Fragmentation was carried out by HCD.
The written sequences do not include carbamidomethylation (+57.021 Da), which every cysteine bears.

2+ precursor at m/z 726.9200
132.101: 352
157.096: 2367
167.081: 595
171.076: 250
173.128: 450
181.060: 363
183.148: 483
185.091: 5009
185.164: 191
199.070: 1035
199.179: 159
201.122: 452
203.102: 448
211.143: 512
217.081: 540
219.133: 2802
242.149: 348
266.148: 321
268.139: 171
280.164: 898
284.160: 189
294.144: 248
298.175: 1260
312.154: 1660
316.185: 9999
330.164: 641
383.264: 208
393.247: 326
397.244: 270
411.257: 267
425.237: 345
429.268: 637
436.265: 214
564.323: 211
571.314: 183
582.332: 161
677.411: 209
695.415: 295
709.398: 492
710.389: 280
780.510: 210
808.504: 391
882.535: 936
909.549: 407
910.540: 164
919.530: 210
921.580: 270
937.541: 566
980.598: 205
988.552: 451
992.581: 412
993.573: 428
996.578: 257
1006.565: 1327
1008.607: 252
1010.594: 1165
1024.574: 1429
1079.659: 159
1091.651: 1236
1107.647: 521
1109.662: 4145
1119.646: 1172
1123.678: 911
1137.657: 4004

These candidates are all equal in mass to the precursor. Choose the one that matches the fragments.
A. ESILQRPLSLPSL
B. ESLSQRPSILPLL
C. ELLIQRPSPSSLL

Which one? A, ESILQRPLSLPSL. The b and y ions that match come to 12 for A, 4 for B and 2 for C.

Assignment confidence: confident, 99%
Ions assigned: 132.101 is y1, 219.133 is y2, 316.185 is y3, 429.268 is y4, 882.535 is y8, 1010.594 is y9, 1123.678 is y10, 217.081 is b2, 330.164 is b3, 937.541 is b8, 1024.574 is b9, 1137.657 is b10, 201.122 is y2-H2O, 298.175 is y3-H2O, 411.257 is y4-H2O, 992.581 is y9-H2O, 993.573 is y9-NH3, 199.070 is b2-H2O, 312.154 is b3-H2O, 425.237 is b4-H2O, 709.398 is b6-H2O, 919.530 is b8-H2O, 1006.565 is b9-H2O, 1119.646 is b10-H2O, 909.549 is a8, 996.578 is a9, 1109.662 is a10, 157.096 is int(PS-CO), 167.081 is int(PS-H2O), 183.148 is int(PL-CO), 185.091 is int(PS), 211.143 is int(PL), 242.149 is int(LQ)